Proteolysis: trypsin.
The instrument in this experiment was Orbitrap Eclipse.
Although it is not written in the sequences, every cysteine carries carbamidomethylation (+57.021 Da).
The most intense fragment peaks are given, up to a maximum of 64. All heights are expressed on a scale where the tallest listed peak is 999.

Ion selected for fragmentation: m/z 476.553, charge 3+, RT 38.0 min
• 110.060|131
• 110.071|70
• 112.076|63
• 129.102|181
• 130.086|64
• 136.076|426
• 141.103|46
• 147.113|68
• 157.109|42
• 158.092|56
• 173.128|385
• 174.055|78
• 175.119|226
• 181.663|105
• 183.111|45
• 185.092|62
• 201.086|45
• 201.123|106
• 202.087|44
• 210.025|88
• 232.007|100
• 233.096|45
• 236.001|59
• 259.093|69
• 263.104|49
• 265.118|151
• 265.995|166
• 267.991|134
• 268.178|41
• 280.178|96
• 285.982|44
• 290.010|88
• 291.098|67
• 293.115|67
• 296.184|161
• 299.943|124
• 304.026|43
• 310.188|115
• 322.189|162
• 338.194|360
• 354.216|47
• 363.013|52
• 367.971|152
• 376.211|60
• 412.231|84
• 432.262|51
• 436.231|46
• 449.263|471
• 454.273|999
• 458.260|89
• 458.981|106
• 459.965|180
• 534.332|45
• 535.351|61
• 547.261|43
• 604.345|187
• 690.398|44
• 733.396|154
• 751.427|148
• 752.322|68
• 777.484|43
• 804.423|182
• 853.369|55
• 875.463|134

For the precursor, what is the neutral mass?
The neutral mass is 1426.637 Da, from (m/z − 1.00728) × 3.

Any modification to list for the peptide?
No modification to report.

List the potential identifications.
YEEMAAEAEKTR
Reliability: very strong, 99%

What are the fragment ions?
136.08 imm. Y
157.11 y1-H2O
158.09 y1-NH3
175.12 y1
265.12 a2
293.12 b2
604.35 y5
733.40 y6
804.42 y7
875.46 y8

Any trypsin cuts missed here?
Yes; the enzyme missed 1, after K10.

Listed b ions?
b2.

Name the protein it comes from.
Energy-dependent translational throttle protein EttA (ettA, P9WQK3), residues 291 to 302.